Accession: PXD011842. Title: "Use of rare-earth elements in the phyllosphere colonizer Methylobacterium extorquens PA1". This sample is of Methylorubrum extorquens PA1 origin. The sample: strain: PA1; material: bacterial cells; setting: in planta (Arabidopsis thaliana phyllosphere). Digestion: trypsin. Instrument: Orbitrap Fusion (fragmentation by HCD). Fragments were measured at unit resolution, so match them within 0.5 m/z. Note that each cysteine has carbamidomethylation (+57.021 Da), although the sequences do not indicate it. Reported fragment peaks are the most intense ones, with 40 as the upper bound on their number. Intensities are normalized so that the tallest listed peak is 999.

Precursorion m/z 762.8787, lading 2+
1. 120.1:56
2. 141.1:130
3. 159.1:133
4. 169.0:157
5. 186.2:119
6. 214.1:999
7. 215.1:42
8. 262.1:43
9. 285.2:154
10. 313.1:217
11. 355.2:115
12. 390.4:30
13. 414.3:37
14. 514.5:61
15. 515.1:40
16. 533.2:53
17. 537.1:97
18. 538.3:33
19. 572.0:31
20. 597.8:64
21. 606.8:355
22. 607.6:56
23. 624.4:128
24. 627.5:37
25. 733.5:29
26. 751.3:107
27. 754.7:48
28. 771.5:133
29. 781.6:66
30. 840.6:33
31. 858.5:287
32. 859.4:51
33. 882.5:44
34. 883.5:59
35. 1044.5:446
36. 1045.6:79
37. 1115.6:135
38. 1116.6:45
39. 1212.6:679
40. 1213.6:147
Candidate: [+43.0058]-GLVPAWSFSFGGEK
Confidence: 85%
Lower-ranked matches: another sequence or form, 15%
Modified residues: carbamylation on the N-terminus
Molecular formula: C72H101N17O20
Precursor error: +1.3 ppm
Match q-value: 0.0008
Neutral mass: 1523.743 Da
Order not fixed by the main ion series: G1-L2, G11-K14
Annotated peaks:
214.1 b2+
1212.6 y11+
1044.5 y9+
606.8 y11++
858.5 y8+
313.1 b3+
285.2 a3+
1213.6 y11+ isotope
1115.6 y10+
159.1 immonium W
771.5 y7+
624.4 y6+
186.2 a2+
537.1 y5+
1045.6 y9+ isotope
883.5 b8-H2O+
120.1 immonium F
859.4 y8+ isotope
1116.6 y10+ isotope
840.6 y8-H2O+
538.3 y5+ isotope
390.4 y4+